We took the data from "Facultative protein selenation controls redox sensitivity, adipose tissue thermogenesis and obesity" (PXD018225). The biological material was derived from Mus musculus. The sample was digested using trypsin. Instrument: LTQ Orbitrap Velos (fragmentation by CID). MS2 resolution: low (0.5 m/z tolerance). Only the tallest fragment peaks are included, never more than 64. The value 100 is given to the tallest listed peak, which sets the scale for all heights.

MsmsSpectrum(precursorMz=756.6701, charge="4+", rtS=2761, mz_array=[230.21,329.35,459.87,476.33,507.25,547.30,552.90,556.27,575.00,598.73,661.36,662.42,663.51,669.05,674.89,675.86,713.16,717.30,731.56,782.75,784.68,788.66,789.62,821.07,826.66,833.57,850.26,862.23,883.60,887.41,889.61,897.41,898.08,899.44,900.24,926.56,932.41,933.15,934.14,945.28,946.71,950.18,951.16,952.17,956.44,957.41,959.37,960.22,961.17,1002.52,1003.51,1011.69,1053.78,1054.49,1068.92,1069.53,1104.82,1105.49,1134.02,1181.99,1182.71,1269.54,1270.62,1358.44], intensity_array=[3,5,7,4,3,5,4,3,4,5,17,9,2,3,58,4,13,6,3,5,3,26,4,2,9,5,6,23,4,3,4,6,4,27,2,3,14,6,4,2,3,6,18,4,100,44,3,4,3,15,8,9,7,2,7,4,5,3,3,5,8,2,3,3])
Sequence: (tmt)-VFANPEDC(nem)AGFGK(tmt)GENAK(tmt)K(tmt)
ID confidence: 99%
Next best: n/a
Chemical formula: C124[13C]16H219N29[15N]4O38S
Precursor mass error: +5.1 ppm
From protein: Microsomal glutathione S-transferase 1 (Mgst1, Q91VS7)
Species: Mus musculus
Order not shown by the fragments: P5-E6, C8-A9, F11-K13, G14-E15, N16-K19
Marked peaks:
329.35: b1+
476.33: b2+
547.30: b3+
661.36: b4+
662.42: b4+ M+1
674.89: y12+++
713.16: y13+++
788.66: y15+++
826.66: y16+++
833.57: y9++
862.23: y10++
887.41: b6+
899.44: y18+++
1002.52: b7+
1003.51: b7+ M+1
1011.69: y12++
1053.78: b15++
1104.82: y6+